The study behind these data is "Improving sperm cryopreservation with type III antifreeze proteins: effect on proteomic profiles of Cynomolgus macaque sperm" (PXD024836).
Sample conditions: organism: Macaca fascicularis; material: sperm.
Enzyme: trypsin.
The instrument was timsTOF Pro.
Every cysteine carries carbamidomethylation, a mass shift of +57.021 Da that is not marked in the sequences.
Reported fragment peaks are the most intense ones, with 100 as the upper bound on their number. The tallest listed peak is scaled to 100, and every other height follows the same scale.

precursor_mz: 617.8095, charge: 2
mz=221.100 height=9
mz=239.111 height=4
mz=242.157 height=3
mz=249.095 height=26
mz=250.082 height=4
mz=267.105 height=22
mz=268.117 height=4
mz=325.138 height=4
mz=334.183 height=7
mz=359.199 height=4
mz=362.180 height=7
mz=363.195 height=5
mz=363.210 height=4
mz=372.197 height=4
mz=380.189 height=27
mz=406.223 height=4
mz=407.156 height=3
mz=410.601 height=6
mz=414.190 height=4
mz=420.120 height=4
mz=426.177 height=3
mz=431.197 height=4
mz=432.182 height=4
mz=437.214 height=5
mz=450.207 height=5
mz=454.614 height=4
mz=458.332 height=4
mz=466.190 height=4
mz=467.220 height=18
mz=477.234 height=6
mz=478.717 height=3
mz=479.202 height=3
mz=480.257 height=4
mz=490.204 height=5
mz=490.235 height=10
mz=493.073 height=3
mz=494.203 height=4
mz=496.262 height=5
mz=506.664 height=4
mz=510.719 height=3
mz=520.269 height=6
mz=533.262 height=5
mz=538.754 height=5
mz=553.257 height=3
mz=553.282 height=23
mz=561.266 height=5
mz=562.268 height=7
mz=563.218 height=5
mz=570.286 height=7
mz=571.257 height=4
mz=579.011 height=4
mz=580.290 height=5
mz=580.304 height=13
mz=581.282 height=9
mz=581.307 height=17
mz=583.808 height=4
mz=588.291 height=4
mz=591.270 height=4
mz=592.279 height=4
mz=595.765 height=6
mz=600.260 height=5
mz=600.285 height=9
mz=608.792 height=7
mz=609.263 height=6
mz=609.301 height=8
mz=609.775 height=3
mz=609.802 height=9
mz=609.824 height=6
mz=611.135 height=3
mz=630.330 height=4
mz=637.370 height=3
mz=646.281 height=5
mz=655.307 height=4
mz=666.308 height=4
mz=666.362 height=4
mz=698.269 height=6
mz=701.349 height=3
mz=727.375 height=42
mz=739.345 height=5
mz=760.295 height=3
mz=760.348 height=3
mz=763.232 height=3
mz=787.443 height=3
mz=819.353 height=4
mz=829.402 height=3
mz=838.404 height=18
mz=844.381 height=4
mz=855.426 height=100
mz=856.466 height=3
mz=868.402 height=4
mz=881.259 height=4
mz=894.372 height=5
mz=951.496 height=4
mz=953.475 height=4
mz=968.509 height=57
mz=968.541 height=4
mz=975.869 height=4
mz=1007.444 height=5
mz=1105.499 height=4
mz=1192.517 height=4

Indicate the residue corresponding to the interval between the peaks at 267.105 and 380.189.
A gap of 113.084 fits leucine or isoleucine (L/I), residue mass 113.084.

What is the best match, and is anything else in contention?
EHIQFLYER
How sure: 0.99
Alternative assignments: n/a

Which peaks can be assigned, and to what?
a2 = 239.111 | b2-18 = 249.095 | b2 = 267.105 | b3-18 = 362.180 | b3 = 380.189 | y3 = 467.220 | b4-18 = 490.235 | internal-FLYE = 553.257 | y8(2+) = 553.282 | y4 = 580.304 | precursor-17(2+) = 609.301 | precursor-17(2+) 13C = 609.802 | b5 = 655.307 | y5 = 727.375 | y6-17 = 838.404 | y6 = 855.426 | y7-17 = 951.496 | y7 = 968.509